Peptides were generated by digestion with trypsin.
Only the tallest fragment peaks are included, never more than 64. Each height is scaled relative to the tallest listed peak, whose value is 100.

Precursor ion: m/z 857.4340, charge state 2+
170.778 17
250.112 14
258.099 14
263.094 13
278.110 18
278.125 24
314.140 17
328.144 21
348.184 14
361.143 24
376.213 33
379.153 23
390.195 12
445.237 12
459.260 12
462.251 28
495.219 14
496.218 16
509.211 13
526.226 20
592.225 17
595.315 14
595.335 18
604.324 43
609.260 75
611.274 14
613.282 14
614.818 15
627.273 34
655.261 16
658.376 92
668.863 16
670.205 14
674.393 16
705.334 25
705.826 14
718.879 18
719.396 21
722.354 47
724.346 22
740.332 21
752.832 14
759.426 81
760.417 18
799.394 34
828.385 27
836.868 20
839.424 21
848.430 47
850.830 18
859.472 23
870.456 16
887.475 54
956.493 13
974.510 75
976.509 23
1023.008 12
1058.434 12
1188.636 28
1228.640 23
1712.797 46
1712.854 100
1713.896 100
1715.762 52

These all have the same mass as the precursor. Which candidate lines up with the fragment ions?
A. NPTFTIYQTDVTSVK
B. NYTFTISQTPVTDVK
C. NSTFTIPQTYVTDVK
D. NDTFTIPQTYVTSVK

B
Ion types: b and y; matched: 0 for A, 10 for B, 1 for C and 0 for D.

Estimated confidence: 99%
Peak annotations: 250.112: a2 | 278.110: b2 | 361.143: b3-H2O | 379.153: b3 | 462.251: y4 | 526.226: b4 | 609.260: b5-H2O | 627.273: b5 | 658.376: y6 | 718.879: y13++ | 722.354: b6-H2O | 759.426: y7 | 848.430: precursor-H2O++ | 870.456: y8-NH3 | 887.475: y8 | 956.493: y9-H2O | 974.510: y9 | 1188.636: y11